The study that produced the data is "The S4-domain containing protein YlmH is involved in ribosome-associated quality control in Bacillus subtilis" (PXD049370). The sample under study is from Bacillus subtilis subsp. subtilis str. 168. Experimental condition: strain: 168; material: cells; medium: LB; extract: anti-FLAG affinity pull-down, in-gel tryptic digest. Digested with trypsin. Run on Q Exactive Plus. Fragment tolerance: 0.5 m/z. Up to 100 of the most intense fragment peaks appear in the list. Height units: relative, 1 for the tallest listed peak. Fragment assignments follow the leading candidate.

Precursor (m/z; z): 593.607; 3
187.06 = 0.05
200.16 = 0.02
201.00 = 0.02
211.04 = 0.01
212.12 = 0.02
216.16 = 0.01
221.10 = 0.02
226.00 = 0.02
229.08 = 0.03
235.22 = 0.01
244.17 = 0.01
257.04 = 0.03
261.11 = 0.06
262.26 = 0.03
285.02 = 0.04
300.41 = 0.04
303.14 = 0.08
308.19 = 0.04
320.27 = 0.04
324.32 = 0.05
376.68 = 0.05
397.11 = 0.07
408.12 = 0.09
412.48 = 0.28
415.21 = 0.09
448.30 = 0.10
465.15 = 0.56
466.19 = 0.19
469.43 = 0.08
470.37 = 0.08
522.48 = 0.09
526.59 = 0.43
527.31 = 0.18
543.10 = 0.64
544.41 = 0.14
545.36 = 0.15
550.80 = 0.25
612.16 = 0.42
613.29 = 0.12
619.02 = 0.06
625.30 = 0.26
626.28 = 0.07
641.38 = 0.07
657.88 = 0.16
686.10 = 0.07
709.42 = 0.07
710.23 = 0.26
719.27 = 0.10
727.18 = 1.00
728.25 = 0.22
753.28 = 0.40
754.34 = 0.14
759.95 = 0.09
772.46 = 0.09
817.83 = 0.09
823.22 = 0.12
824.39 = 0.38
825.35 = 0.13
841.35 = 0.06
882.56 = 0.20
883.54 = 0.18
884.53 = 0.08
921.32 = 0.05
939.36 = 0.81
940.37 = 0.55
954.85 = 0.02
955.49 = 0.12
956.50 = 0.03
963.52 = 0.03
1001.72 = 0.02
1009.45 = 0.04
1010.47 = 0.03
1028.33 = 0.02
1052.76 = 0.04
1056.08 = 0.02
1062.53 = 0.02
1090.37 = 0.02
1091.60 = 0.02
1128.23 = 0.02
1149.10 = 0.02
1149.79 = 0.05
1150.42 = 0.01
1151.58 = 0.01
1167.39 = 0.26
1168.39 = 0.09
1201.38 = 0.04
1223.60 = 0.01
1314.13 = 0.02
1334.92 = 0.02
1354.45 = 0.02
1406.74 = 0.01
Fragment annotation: y2 261.11, y3 408.12, y4 465.15, y5 612.16, y6 727.18, b5 543.10, b7 753.28, b8 824.39, b8^2 412.48, b9 939.36, b9^2 470.37, b10^2 526.59, b11 1167.39, b12^2 657.88, b14^2 759.95, y6-NH3 710.23, y7-NH3 823.22, b9-H2O 921.32, y4 M+1 466.19, y5 M+1 613.29, y6 M+1 728.25, b7 M+1 754.34, b8 M+1 825.35, b9 M+1 940.37, b11 M+1 1168.39
Best candidate: LWGDAPLADLDFGM[Oxidation]NQ
Probability correct: 99%
Mods: oxidation on M14; Chemical formula: C79H115N19O26S; Theoretical neutral mass: 1777.7981 Da; Matched intensity: 66%; Bonds covered: 9 of 15; Protein: Ribosomal silencing factor RsfS (rsfS, P54457); Measured neutral mass: 1777.799 Da; Residues whose order the peaks leave open: L1-A5, P6-L7, N15-Q16